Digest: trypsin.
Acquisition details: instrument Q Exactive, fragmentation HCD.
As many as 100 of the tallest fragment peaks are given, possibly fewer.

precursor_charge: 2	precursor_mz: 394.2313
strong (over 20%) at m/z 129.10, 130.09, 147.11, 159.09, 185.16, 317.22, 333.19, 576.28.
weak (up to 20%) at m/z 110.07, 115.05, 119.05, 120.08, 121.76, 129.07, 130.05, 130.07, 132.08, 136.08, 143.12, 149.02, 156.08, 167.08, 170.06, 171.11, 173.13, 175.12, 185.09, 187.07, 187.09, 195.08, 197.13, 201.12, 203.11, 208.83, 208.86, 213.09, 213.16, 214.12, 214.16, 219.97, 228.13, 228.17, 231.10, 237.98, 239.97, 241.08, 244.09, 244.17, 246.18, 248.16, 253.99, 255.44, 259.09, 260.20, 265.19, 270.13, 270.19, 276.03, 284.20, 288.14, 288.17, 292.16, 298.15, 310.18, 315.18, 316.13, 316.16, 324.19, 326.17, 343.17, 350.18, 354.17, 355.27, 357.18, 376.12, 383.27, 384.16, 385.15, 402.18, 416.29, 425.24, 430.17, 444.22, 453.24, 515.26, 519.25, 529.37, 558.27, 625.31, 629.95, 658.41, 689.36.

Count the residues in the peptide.
It has 7 residues.

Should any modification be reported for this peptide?
No, nothing to report.

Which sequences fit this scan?
1. EELVAVK (prob. 0.99)

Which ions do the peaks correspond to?
147.11 is y1, 317.22 is y3, 129.10 is y1-H2O, 130.09 is y1-NH3, 416.29 is y4, 246.18 is y2, 529.37 is y5, 284.20 is int. LVA, 354.17 is b3-H2O, 231.10 is a2, 241.08 is b2-H2O, 259.09 is b2, 228.17 is y2-H2O, 658.41 is y6, 383.27 is int. LVAV, 265.19 is y5++, 453.24 is b4-H2O